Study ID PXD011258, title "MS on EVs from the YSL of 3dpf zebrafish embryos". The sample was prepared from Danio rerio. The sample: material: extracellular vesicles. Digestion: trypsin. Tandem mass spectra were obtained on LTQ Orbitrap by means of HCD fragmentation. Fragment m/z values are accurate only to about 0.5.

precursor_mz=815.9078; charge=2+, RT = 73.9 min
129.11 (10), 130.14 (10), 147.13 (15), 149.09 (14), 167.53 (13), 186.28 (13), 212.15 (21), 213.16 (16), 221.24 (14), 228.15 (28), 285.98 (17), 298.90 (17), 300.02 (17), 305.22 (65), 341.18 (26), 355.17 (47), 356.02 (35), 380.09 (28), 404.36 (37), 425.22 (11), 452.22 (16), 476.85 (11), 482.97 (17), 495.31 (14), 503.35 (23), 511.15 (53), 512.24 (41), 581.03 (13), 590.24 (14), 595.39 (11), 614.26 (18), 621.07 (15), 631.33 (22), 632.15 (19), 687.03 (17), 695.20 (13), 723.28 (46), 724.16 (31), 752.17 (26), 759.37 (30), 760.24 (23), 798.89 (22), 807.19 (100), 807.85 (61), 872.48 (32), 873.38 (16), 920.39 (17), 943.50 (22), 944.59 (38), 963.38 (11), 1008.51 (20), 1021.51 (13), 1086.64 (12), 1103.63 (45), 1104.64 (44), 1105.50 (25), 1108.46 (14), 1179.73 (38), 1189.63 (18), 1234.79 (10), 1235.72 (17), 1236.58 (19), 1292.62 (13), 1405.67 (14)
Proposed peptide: QGPNMC(cam)ALQQVVGTK
Est. probability: 99%
Mods: carbamidomethylation on C6
Calculated mass: 1629.7967 Da
Mass error: +2.7 ppm
Matched intensity: 43%
Source protein: Periostin (postnb, A0A0R4IS83)
Taxon: Danio rerio
Order not fixed by the main ion series: P3-N4, L8-Q9, G13-T14
Identified fragments: 807.19 is prec-H2O^2; 305.22 is y3; 807.85 is prec-NH3^2; 511.15 is b5-NH3; 723.28 is y13^2; 1103.63 is y10; 404.36 is y4; 872.48 is y8; 759.37 is b7 or y7; 380.09 is b4-NH3; 752.17 is y14^2; 503.35 is y5; 943.50 is y9; 631.33 is y6; 873.38 is y8 iso1; 147.13 is y1; 186.28 is b2; 1086.64 is y10-NH3; 1234.79 is y11; 129.11 is y1-H2O